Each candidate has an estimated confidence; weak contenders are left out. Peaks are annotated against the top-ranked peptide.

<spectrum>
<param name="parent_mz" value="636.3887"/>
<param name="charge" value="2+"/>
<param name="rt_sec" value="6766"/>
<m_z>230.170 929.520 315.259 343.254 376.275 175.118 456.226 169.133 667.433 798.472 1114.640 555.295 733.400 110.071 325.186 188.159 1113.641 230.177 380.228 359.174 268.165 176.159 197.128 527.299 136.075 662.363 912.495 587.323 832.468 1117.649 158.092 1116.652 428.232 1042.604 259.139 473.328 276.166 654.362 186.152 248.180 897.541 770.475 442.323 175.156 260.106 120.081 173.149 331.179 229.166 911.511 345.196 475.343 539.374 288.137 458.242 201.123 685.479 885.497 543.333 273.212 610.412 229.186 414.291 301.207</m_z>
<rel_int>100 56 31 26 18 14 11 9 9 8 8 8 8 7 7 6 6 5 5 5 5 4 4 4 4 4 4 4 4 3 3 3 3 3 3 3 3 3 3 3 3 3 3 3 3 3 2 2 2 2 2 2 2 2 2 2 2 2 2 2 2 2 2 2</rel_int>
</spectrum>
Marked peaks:
m/z 175.118: y(1)
m/z 276.166: y(2)
m/z 662.363: y(6)
m/z 733.400: y(7)
m/z 832.468: y(8)
m/z 929.520: y(9)
m/z 343.254: b(1)
m/z 539.374: b(3)
m/z 610.412: b(4)
m/z 667.433: b(5)
m/z 798.472: b(6)
m/z 897.541: b(7)
m/z 158.092: y(1)-NH3
m/z 259.139: y(2)-NH3
m/z 911.511: y(9)-H2O
m/z 912.495: y(9)-NH3
m/z 315.259: a(1)
m/z 770.475: a(6)
m/z 260.106: internal-AGM
m/z 268.165: internal-PVA
m/z 288.137: internal-GMV
m/z 325.186: internal-PVAG
m/z 359.174: internal-VAGM
m/z 456.226: internal-PVAGM
m/z 555.295: internal-PVAGMV
m/z 230.170: tag ion
First choice: (+229.16)-IPVAGMVVTR
Confidence: 99%
Theoretical neutral mass: 1270.7634 Da
Mass error: -0.4 ppm
Explained intensity: 69%
Observed mass: 1270.763 Da
Residues whose order the peaks leave open: none

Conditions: organism=Sus scrofa domesticus. Conditions of this sample: material: lung tissue; tmt mix: control and hydrogen sulfide inhalation lung samples; fraction: fraction 4. Digestion of the proteins employed trypsin. Mass spectrometer Orbitrap Fusion Lumos, fragmentation HCD.